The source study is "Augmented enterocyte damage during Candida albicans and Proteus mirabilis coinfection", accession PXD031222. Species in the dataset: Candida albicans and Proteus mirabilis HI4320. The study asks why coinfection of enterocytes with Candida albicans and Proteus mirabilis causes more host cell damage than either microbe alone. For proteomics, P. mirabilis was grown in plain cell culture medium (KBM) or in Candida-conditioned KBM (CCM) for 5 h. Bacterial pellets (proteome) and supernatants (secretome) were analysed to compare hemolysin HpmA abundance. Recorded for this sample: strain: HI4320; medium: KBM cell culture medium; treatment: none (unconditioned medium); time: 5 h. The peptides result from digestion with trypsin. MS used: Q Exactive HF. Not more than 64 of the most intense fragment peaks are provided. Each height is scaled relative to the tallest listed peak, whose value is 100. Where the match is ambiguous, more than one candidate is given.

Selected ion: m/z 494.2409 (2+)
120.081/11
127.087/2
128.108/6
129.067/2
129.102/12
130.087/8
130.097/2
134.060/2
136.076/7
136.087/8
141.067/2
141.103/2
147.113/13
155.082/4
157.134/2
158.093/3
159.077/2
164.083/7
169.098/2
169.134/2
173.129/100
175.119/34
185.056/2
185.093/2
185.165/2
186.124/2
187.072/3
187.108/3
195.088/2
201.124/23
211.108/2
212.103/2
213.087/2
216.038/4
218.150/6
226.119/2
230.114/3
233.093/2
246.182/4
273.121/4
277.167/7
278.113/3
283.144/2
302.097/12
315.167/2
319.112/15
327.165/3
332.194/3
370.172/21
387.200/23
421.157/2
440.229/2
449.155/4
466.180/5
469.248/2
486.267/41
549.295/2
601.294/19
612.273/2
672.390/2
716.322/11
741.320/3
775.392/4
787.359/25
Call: SLADDVPDR
Reliability: confident
Modifications: none; Calculated monoisotopic mass: 986.4669 Da; Error: +0.4 ppm; Share of listed intensity explained: 59%; Bonds covered: 5 of 8; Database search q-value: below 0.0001; Stretches of unproven order: S1-L2, P7-D8
Matched peaks:
173.129 a2
486.267 y4
175.119 y1
787.359 y7
387.200 y3
201.124 b2
370.172 y3-NH3
302.097 ADD internal
716.322 y6
273.121 y2-NH3
187.072 AD internal
158.093 y1-NH3
159.077 AD-CO internal
213.087 PD internal
185.093 PD-CO internal